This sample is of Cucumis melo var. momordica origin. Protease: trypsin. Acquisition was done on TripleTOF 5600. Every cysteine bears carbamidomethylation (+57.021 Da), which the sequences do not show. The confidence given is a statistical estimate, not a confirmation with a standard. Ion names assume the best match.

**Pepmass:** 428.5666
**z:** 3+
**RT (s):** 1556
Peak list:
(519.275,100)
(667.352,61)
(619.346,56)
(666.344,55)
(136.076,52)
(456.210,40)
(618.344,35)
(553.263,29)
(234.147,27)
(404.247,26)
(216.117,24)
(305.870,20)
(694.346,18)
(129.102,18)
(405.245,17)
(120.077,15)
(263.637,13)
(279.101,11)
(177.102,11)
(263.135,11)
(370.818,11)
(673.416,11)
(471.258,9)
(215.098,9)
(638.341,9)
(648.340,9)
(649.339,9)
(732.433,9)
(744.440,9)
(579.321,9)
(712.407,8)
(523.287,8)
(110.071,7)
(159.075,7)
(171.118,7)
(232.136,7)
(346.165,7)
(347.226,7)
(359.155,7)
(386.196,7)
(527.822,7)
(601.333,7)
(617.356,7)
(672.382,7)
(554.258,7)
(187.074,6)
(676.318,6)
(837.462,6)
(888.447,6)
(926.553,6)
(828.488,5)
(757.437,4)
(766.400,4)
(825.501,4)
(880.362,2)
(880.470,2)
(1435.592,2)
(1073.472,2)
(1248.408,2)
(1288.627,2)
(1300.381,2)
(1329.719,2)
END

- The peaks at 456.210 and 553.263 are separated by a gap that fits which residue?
  A gap of 97.053 fits proline (P), residue mass 97.053.

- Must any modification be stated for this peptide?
  No, none.

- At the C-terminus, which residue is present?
  Residue: lysine (K).

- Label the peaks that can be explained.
  * 234.147 = y(2)
* 347.226 = y(3)
* 404.247 = y(4)
* 519.275 = y(5)
* 618.344 = y(6)
* 828.488 = y(8)
* 359.155 = b(3)
* 456.210 = b(4)
* 553.263 = b(5)
* 666.344 = b(6)
* 129.102 = y(1)-H2O
* 648.340 = b(6)-H2O

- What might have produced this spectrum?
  {"DDKPPLVDGLSK": "99%"}

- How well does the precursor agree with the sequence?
  Theoretical m/z 428.5662; mass error +0.8 ppm.